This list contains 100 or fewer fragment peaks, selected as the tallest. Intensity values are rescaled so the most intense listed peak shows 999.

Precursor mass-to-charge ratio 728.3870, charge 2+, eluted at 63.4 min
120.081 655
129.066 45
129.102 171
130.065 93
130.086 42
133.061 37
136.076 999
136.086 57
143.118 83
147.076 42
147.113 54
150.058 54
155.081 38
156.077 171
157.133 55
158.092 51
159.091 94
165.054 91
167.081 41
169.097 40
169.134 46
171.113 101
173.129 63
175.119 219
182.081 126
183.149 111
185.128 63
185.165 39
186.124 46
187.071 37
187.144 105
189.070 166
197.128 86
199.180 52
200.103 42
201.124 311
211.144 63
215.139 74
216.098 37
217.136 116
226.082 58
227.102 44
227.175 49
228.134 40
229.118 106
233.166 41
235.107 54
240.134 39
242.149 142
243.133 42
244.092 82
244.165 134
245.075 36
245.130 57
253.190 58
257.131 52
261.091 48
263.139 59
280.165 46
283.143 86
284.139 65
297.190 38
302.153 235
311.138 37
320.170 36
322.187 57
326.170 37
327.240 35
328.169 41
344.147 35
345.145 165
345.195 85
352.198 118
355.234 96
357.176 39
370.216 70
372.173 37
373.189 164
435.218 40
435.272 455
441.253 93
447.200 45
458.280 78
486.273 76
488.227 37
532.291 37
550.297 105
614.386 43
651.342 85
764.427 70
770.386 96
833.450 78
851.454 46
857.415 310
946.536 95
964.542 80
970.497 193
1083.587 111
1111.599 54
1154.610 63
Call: MGLALISGYN[Deamidated]LFR (prob. 99%)
PTMs: deamidation on N10; Molecular formula: C67H106N16O18S; Backbone bonds with an ion: 10 of 12; Protein match: D-amino-acid oxidase (Dao, P18894); Position in protein: 86-98
Interpreted peaks:
y1	175.12
y2	322.19
y3	435.27
y4	550.30
y6	770.39
y7	857.42
y8	970.50
y9	1083.59
y10	1154.61
b2	189.07
b3	302.15
b4	373.19
b5	486.27
y1-NH3	158.09
y4-H2O	532.29
b3-H2O	284.14
a4	345.20
a5	458.28
internal GL-CO	143.12
internal LA-CO	157.13
internal GL	171.11
internal IS-CO	173.13
internal LA	185.13
internal LI-CO	199.18
internal IS	201.12
internal LI	227.18
internal N[Deamidated]L	229.12
internal GLA	242.15
internal GLAL	355.23
imm(F)	120.08
imm(Y)	136.08

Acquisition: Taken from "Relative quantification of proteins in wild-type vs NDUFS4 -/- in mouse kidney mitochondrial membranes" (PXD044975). Taxonomy: Mus musculus. Sample details: material: kidney mitochondrial membranes; genotype: wild type; health: healthy; time: age 4-5 weeks. Proteolysis: trypsin. The peptide ions were fragmented by HCD; the mass spectrometer was Q Exactive HF.